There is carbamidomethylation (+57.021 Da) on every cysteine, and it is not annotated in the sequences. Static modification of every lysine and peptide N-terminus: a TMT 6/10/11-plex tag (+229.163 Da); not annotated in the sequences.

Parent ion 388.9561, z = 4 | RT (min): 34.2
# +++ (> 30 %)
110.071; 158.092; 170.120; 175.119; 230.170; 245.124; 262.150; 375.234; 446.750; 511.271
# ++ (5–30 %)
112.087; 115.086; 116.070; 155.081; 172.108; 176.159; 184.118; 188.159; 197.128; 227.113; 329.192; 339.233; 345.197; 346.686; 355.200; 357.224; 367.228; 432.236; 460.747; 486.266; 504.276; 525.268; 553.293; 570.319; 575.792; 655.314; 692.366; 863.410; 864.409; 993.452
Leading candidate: HGERPGGEELSR
How sure: confident
Mods: only the fixed ones
Formula: C61[13C]4H106N21[15N]O22
Theoretical neutral mass: 1551.7957 Da
Matched intensity: 63%
Bond coverage: 9 of 11
Taxon: Homo sapiens
Identified fragments:
110.071,immonium H
112.087,immonium R-NH3
155.081,internal-PG
158.092,y_1-NH3
175.119,y_1
184.118,b_1++
230.170,cleaved tag
245.124,y_2-NH3
262.150,y_2
339.233,a_1
346.686,b_4-NH3++
355.200,b_4++
357.224,y_3-H2O
367.228,b_1
375.234,y_3
432.236,b_6++
460.747,b_7++
486.266,y_4-H2O
504.276,y_4
525.268,b_8++
553.293,b_3
692.366,b_4-NH3

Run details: Source organism: Homo sapiens. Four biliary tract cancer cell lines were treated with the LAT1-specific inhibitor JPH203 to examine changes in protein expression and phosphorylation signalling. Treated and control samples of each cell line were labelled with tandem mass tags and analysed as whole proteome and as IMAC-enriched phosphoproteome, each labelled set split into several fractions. Sample details: strain: KKU-213; material: biliary tract cancer cells; extract: whole proteome. Protease used: trypsin. MS/MS acquired on Q Exactive.